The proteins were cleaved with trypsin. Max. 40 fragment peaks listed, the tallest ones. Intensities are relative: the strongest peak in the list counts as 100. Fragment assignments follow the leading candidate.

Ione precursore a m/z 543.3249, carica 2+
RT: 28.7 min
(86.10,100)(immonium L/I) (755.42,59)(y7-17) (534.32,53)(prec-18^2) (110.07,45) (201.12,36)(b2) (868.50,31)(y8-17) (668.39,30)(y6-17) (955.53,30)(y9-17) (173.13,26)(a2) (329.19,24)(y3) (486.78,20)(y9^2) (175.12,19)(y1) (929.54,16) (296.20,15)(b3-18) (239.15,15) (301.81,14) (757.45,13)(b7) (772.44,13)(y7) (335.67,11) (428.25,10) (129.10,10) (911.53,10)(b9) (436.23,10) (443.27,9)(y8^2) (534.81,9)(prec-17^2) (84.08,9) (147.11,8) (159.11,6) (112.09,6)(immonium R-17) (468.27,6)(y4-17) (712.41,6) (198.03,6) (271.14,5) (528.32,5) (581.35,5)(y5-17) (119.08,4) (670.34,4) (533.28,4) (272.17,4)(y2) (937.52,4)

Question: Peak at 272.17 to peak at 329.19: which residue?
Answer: Gap 57.02: glycine (G), residue mass 57.02.

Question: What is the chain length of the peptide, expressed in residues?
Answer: The peptide is 10 residues long.

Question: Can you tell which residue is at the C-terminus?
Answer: Arginine, i.e. R.

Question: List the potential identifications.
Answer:
  LSLSSIRGPR	99%

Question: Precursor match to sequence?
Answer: The mass error is 0.0 ppm, as the calculated m/z is 543.3249.

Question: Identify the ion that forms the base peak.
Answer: At m/z 86.10 the ion is immonium L/I, which denotes the immonium ion of leucine or isoleucine.

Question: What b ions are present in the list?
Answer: b2, b7 and b9.